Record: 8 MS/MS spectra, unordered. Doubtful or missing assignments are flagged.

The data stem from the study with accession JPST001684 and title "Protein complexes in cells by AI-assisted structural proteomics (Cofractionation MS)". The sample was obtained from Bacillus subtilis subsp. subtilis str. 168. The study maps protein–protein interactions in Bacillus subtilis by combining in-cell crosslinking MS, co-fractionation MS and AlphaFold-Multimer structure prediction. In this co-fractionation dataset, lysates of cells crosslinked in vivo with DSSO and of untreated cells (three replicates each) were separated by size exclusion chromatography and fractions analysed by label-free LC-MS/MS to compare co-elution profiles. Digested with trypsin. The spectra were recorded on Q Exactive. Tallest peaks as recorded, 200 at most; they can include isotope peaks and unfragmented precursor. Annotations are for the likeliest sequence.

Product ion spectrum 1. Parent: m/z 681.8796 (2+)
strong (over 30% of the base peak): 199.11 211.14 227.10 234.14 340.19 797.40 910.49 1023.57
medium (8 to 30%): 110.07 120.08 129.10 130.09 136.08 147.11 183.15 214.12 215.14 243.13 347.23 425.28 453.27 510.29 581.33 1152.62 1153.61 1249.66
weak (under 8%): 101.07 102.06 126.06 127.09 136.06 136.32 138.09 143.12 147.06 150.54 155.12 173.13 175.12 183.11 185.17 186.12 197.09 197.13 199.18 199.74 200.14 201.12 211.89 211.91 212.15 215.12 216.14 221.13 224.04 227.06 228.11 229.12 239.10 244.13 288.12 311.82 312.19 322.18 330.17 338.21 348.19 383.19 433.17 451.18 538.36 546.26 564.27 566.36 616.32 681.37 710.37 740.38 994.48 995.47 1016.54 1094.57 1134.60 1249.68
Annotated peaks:
147.11 y1 +K
234.14 y2 +S
347.23 y3 +L
510.29 y4 +Y
581.33 y5 +A
710.37 y6 +E
797.40 y7 +S
910.49 y8 +L
1023.57 y9 +L
1152.62 y10 +E
1249.66 y11 +P
211.14 b2 +LP
340.19 b3 +E
453.27 b4 +L
566.36 b5 +L
1016.54 b9
129.10 y1-H2O
130.09 y1-NH3
216.14 y2-H2O
1134.60 y10-H2O
322.18 b3-H2O
183.15 a2
312.19 a3
425.28 a4
538.36 a5
173.13 LS-CO internal
183.11 LS-H2O internal
199.11 PE-CO internal
201.12 LS internal
215.14 EL-CO internal
227.10 PE internal
243.13 EL internal
288.12 SEA internal
451.18 SEAY internal
102.06 Imm-E
136.08 Imm-Y
212.15 b2 isotope
228.11 PE internal isotope
Sequence: LPELLSEAYLSK, high

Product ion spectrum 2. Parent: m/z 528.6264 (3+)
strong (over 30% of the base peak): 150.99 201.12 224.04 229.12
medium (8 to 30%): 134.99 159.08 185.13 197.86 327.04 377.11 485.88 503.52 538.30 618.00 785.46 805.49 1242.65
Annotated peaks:
785.46 y7
1242.65 y12
229.12 b2 +ID
201.12 a2
159.08 GT internal
185.13 IA internal
Sequence: IDIAGTVESISHITK, low

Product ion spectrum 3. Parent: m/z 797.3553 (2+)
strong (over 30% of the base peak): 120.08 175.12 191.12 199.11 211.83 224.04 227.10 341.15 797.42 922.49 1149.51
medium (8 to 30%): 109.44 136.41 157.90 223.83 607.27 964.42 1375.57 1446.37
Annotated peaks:
175.12 y1 +R
607.27 y5
964.42 y8 +EEV
1149.51 y10 +NA
191.12 a2
341.15 PEN internal
120.08 Imm-F
Sequence: AFPENAEEVTESDR, fairly high

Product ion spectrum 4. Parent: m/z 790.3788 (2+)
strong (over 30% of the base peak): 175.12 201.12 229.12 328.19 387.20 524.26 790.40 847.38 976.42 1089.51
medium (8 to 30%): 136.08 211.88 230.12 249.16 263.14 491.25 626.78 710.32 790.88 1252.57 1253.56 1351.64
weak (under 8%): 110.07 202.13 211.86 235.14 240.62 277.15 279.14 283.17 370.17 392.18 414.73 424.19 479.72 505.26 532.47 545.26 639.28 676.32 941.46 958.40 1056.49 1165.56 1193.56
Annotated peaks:
175.12 y1 +R
387.20 y3 +PD
524.26 y4 +H
639.28 y5 +D
710.32 y6 +A
847.38 y7 +H
424.19 y7^2
976.42 y8 +E
1089.51 y9 +I
545.26 y9^2
1252.57 y10 +Y
626.78 y10^2
1351.64 y11 +V
676.32 y11^2
229.12 b2 +DI
328.19 b3 +V
491.25 b4 +Y
1056.49 b9
1193.56 b10 +H
370.17 y3-NH3
201.12 a2
1165.56 a10
235.14 VY-CO internal
249.16 YI-CO internal
263.14 VY internal
277.15 YI internal
110.07 Imm-H
136.08 Imm-Y
202.13 a2 isotope
230.12 b2 isotope
Sequence: DIVYIEHADHPDR, high

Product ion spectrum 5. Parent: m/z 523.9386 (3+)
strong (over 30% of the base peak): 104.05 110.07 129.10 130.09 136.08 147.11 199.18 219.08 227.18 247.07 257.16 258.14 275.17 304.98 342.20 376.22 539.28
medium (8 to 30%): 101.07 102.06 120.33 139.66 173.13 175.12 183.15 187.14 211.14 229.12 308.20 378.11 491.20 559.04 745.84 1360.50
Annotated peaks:
147.11 y1 +K
275.17 y2 +Q
376.22 y3 +T
539.28 y4 +Y
227.18 b2 +LL
342.20 b3 +D
129.10 y1-H2O
130.09 y1-NH3
257.16 y2-H2O
258.14 y2-NH3
199.18 a2
219.08 DM-CO internal
229.12 LD internal
247.07 DM internal
491.20 LDMM internal
101.07 Imm-Q
104.05 Imm-M
136.08 Imm-Y
Sequence: LLDMMINSIYTQK, high

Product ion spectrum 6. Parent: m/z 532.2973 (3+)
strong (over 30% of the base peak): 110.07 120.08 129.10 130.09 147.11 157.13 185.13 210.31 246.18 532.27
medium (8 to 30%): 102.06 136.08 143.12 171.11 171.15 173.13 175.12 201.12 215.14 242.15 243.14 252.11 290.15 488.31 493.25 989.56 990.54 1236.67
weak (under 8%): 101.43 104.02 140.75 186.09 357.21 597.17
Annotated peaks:
147.11 y1 +K
246.18 y2 +V
488.31 y4 +LE
185.13 b2 +IA
242.15 b3 +G
129.10 y1-H2O
130.09 y1-NH3
357.21 y3-H2O
157.13 a2
143.12 GI-CO internal
171.11 GI internal
215.14 LE-CO internal
243.14 LE internal
252.11 NH internal
102.06 Imm-E
110.07 Imm-H
Sequence: IAGINHMAWLLEVK, fairly high

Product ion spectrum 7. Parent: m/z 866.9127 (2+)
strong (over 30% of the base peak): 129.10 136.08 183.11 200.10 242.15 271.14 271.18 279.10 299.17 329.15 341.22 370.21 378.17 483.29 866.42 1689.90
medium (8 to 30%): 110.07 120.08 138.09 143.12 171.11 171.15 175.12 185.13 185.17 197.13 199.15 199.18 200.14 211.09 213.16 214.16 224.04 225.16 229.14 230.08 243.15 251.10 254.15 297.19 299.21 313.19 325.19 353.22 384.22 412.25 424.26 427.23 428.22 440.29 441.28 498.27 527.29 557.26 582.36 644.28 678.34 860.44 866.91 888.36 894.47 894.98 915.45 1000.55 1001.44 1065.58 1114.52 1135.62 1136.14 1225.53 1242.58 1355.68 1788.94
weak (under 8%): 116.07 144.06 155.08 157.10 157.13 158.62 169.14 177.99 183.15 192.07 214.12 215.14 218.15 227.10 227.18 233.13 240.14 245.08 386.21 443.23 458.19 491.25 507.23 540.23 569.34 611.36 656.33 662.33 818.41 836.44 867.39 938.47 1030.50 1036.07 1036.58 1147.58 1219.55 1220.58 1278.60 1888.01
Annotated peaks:
507.23 y4
644.28 y5 +H
888.36 y7 +ED
1001.44 y8 +L
1114.52 y9 +L
1242.58 y10 +Q
1355.68 y11 +L
678.34 y11^2
279.10 b2 +DY
378.17 b3 +V
491.25 b4 +L
129.10 y1-H2O
1225.53 y10-NH3
251.10 a2
866.91 precursor^2
110.07 Imm-H
136.08 Imm-Y
Sequence: DYVLQLLEDHC[+71.0371]ADK, fairly high

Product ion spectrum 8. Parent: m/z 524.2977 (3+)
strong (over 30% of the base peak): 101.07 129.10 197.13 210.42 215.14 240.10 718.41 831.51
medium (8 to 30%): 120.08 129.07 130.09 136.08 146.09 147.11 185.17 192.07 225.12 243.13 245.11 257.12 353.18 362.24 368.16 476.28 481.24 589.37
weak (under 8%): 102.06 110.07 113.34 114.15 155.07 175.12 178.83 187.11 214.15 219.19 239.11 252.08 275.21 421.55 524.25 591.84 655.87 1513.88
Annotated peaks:
147.11 y1 +K
275.21 y2 +K
362.24 y3 +S
476.28 y4 +N
589.37 y5 +L
718.41 y6 +E
243.13 b2 +EL
129.10 y1-H2O
130.09 y1-NH3
591.84 y10-H2O^2
655.87 y11-H2O^2
225.12 b2-H2O
353.18 b3-H2O
481.24 b4-H2O
102.06 a1
215.14 a2
257.12 QQ internal
101.07 Imm-Q
Sequence: ELQQQIIELNSKK, high